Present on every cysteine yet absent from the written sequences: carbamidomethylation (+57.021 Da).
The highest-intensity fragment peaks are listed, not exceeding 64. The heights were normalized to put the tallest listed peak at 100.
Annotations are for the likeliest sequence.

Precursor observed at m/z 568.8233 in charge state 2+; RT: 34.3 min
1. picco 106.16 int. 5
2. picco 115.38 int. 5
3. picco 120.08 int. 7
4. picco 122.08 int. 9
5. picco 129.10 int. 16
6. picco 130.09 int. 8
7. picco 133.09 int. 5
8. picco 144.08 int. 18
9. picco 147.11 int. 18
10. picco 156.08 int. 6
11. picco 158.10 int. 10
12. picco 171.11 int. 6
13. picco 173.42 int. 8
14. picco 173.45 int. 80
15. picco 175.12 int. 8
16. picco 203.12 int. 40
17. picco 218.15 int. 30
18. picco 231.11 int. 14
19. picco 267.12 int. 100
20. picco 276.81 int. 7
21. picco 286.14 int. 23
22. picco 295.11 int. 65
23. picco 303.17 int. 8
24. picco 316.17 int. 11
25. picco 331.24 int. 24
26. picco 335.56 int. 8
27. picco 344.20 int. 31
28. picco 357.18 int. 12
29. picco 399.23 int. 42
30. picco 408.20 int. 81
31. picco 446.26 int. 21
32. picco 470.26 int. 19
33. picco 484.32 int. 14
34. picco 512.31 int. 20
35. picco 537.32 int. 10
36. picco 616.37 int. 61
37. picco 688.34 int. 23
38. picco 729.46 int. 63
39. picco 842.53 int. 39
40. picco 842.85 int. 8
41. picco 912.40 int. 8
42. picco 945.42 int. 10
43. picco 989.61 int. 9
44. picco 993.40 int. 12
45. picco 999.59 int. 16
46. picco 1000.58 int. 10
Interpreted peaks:
267.12	a2
408.20	b3
295.11	b2
729.46	y7
616.37	y6
399.23	internal-LGID
842.53	y8
344.20	b3-CH4SO
218.15	y2
331.24	y3
286.14	internal-GID
446.26	y4
147.11	y1
129.10	y1-H2O
231.11	b2-CH4SO
989.61	y9
130.09	y1-NH3
120.08	F immonium
171.11	internal-LG
Candidates:
  M[Oxidation]FLLGIDIAK - 99%
Mods: oxidation on M1
Precursor mass error: +0.8 ppm
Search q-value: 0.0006
Residues whose order the peaks leave open: G5-I6

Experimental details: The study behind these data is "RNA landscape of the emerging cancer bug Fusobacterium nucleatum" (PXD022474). The sample was obtained from Fusobacterium nucleatum subsp. nucleatum ATCC 23726. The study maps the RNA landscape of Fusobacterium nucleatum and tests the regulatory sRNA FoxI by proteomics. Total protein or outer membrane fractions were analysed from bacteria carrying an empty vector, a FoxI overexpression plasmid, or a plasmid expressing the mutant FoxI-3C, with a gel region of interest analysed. The sample: strain: ATCC 23726. Enzyme: trypsin. The spectra come from Orbitrap Fusion, and fragmentation was by HCD.